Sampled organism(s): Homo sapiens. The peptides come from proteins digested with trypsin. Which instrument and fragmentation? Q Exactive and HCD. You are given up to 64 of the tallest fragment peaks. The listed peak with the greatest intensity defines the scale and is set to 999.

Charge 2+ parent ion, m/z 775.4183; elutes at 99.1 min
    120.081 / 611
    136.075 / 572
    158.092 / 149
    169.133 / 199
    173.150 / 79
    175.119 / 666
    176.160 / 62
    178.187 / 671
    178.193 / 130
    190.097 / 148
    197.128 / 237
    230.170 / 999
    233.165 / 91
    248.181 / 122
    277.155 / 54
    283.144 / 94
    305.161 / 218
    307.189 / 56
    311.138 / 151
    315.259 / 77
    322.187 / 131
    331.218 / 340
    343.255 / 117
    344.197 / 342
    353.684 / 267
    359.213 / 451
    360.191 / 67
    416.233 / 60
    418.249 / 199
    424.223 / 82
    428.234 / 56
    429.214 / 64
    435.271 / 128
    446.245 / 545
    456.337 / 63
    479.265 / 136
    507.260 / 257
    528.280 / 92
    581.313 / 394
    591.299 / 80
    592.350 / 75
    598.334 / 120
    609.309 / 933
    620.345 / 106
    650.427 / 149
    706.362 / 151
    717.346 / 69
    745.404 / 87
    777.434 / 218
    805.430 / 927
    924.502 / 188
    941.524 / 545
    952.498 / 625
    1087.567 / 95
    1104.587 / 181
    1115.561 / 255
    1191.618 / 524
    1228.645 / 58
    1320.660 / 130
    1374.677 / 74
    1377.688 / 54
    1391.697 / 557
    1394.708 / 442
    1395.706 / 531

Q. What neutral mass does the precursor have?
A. 1548.822 Da, obtained as 2 × (m/z − 1.00728).

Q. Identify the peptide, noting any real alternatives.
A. [TMT6plex]-ESYPVFYLFR
P(correct): 0.99

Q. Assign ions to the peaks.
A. F immonium (120.081); Y immonium (136.075); y1-NH3 (158.092); internal PV-CO (169.133); y1 (175.119); internal PV (197.128); cleaved tag (230.170); internal YL (277.155); internal FY-CO (283.144); y2-NH3 (305.161); internal FY (311.138); y2 (322.187); a1 (331.218); internal PVF (344.197); b1 (359.213); internal YPV (360.191); a2 (418.249); internal FYL (424.223); b2-H2O (428.234); y3 (435.271); b2 (446.245); internal YPVF (507.260); a3 (581.313); b3-H2O (591.299); y4 (598.334); b3 (609.309); internal PVFYL (620.345); b4 (706.362); y5 (745.404); a5 (777.434); b5 (805.430); y7-NH3 (924.502); y7 (941.524); b6 (952.498); y8-NH3 (1087.567); y8 (1104.587); b7 (1115.561); y9 (1191.618); b8 (1228.645)

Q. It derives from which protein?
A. Endoplasmic reticulum resident protein 29 (ERP29, P30040), residues 113 to 122.

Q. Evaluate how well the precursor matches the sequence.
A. Error in ppm: +2.6 (calculated m/z 775.4163).